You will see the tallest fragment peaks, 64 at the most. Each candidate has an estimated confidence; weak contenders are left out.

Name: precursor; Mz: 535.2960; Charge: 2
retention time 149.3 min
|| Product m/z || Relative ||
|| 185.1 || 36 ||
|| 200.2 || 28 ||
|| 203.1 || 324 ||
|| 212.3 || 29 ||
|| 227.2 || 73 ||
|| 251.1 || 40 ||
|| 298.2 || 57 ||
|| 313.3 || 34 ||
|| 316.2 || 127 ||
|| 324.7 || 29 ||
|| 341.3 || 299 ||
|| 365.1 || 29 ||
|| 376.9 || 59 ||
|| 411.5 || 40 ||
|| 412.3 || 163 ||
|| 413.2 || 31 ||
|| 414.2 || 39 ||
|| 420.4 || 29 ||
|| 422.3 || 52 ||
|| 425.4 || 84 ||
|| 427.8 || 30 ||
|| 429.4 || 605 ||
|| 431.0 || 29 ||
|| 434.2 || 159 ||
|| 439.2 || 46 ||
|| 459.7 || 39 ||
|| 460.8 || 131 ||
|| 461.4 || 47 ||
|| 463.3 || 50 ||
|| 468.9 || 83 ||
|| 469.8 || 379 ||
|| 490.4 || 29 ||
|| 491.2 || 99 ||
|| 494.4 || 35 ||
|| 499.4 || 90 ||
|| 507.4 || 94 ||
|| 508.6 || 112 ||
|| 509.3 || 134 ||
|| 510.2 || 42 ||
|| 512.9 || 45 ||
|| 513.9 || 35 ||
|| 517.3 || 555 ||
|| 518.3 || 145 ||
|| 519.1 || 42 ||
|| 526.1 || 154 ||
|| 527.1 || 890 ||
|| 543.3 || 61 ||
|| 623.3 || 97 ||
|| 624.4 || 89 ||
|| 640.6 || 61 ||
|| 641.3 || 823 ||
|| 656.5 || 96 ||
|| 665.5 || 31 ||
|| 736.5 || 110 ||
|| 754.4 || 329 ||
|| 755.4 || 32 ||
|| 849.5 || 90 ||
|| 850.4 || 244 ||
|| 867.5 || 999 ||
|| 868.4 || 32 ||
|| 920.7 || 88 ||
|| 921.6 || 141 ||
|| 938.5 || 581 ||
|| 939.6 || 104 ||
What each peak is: y3 = 316.2, y4 = 429.4, y5 = 543.3, y6 = 656.5, b4 = 414.2, b6 = 641.3, b7 = 754.4, b9 = 938.5, y3-H2O = 298.2, y4-NH3 = 412.3, b5-H2O = 509.3, b6-H2O = 623.3, y2 or b2 = 203.1, b8-H2O or y8-H2O = 849.5, y8 or b8 = 867.5, parent-H2O++ = 526.1, y4-NH3 M+1 = 413.2, b7 M+1 = 755.4, b9 M+1 = 939.6
Putative peptide: DSPNLNLIAL
Estimated confidence: 99%
Could also be: none
Theoretical neutral mass: 1068.5815 Da | Error: -3.8 ppm | Cleavages seen: 5 of 9 | Measured neutral mass: 1068.577 Da | Peptide ends: one end was not made by the enzyme | Order not fixed by the main ion series: D1-N4, I8-A9

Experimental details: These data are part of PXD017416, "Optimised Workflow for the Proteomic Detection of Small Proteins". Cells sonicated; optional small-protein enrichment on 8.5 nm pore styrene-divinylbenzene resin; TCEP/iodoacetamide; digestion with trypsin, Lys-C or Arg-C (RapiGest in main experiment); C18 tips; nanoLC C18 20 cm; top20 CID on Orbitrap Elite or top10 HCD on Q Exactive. Sample details: organism: Bacillus subtilis; strain: 168 trp+; material: cells; extract: Arg-C digest; method: LTQ Orbitrap Elite, CID. Proteolysis: trypsin. The fragmentation method was CID. The fragment scans are low resolution (about ±0.5 m/z).